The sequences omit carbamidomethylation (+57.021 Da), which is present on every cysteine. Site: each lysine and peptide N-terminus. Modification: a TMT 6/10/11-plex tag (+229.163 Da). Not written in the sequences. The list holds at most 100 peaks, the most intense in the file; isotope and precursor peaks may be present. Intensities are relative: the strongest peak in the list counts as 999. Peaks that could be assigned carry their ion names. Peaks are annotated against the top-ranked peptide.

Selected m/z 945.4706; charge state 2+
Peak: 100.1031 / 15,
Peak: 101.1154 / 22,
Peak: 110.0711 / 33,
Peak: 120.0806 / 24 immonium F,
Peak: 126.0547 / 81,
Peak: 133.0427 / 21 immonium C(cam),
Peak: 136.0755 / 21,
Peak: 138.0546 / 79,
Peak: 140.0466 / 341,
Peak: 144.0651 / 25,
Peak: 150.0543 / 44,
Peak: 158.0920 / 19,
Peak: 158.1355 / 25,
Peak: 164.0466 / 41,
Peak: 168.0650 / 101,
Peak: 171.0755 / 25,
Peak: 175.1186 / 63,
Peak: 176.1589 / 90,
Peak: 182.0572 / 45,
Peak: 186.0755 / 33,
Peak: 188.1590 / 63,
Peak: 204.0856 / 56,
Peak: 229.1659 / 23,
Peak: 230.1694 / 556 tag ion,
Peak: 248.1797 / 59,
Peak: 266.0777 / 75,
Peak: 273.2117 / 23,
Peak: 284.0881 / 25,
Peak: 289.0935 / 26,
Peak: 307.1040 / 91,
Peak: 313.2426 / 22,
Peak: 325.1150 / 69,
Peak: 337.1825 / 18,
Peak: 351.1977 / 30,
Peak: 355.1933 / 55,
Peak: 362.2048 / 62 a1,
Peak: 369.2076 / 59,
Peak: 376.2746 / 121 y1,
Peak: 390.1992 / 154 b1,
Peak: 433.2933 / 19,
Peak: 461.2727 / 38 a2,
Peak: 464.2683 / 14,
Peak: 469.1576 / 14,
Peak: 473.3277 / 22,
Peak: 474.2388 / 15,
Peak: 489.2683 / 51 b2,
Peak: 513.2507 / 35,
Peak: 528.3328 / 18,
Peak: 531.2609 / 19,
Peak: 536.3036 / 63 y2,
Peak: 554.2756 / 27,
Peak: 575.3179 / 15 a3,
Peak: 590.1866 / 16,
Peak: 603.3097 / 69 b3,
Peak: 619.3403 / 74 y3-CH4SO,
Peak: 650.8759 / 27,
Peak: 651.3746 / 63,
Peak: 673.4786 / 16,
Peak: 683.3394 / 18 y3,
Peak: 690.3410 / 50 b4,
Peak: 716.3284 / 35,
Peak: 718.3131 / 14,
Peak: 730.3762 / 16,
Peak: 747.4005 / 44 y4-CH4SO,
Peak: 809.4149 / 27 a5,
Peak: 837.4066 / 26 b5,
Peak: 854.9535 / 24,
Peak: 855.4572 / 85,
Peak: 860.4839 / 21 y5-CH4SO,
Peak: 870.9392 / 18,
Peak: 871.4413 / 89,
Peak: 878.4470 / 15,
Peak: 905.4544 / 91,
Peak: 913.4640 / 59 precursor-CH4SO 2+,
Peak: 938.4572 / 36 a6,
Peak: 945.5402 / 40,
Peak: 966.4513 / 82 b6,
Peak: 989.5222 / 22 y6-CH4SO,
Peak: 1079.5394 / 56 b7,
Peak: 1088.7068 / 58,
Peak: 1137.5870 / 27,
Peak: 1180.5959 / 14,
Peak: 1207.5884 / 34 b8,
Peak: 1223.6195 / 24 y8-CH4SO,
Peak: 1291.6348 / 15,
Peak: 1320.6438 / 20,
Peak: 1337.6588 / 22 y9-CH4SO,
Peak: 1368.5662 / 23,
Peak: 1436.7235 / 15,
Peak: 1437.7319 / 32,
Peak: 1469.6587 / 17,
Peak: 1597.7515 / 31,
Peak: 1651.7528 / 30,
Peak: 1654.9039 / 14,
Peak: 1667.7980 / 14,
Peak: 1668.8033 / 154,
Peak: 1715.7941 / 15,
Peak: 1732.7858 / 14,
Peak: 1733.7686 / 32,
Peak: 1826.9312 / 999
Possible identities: {"CVNSFELQM(ox)CK": "very high, 99%"}
Formula: C74[13C]8H134N18[15N]2O24S3
Error: +0.8 ppm
Share of listed intensity explained: 30%
Protein match: Uncharacterized protein (NEMVEDRAFT_v1g203270, A7RWN6)
Position in protein: 1360-1370
Organism: Nematostella vectensis
Precursor neutral mass: 1888.927 Da
Residues whose order the peaks leave open: none

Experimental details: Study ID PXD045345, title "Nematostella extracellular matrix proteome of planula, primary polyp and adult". The biological source of the sample is Nematostella vectensis. Conditions of this sample: material: decellularized mesoglea (extracellular matrix). The peptides result from digestion with trypsin. Source instrument: Q Exactive.